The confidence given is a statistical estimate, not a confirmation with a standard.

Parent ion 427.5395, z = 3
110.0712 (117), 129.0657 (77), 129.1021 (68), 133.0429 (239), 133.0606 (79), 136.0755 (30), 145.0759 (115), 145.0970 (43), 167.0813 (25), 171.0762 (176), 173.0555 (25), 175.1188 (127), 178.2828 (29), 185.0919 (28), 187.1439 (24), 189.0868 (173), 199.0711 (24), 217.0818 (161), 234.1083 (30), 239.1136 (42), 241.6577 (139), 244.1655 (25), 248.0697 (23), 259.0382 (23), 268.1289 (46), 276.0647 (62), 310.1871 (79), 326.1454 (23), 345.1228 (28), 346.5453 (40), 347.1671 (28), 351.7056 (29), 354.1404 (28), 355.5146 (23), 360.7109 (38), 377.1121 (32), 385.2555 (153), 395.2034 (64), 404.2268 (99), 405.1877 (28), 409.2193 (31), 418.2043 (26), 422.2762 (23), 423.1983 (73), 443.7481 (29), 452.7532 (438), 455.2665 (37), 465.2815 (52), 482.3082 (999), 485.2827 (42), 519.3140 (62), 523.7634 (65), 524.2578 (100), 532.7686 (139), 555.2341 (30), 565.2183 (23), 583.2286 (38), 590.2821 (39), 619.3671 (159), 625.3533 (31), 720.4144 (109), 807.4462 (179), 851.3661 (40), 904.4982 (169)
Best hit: TDC[Carbamidomethyl]PSTHPPIR 0.99
PTMs: carbamidomethylation on C3
Formula: C53H85N17O18S
Mass error: -1.0 ppm
Cleavages seen: 9 of 10
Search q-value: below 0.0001
Source protein: Nocturnin (NOCT, Q9UK39)
Residues: 134-144
Explained peaks:
110.0712 → imm. H
133.0429 → imm. C(cam)
167.0813 → internal PS-H2O
175.1188 → y_1
185.0919 → internal PS
189.0868 → a_2
199.0711 → b_2-H2O
217.0818 → b_2
239.1136 → internal TH
241.6577 → y_4++
248.0697 → internal DC[Carbamidomethyl]-CO
276.0647 → internal DC[Carbamidomethyl]
310.1871 → y_5++
326.1454 → internal STH
345.1228 → internal C[Carbamidomethyl]PS
351.7056 → y_6-H2O++
355.5146 → y_9+++
360.7109 → y_6++
377.1121 → b_3
385.2555 → y_3
404.2268 → y_7++
423.1983 → internal PSTH
443.7481 → y_8-H2O++
452.7532 → y_8++
465.2815 → y_4-NH3
482.3082 → y_4
523.7634 → y_9-H2O++
524.2578 → y_9-NH3++
532.7686 → y_9++
590.2821 → y_10++
619.3671 → y_5
720.4144 → y_6
807.4462 → y_7
904.4982 → y_8

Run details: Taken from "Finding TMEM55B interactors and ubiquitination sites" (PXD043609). The analysed material came from Homo sapiens. Recorded for this sample: strain: U2OS; material: cells; genotype: overexpression of TMEM55B-GFP; extract: GFP immunoprecipitation, gel bands. The digestion used trypsin. Fragmentation by HCD; spectra measured on Orbitrap Fusion Lumos.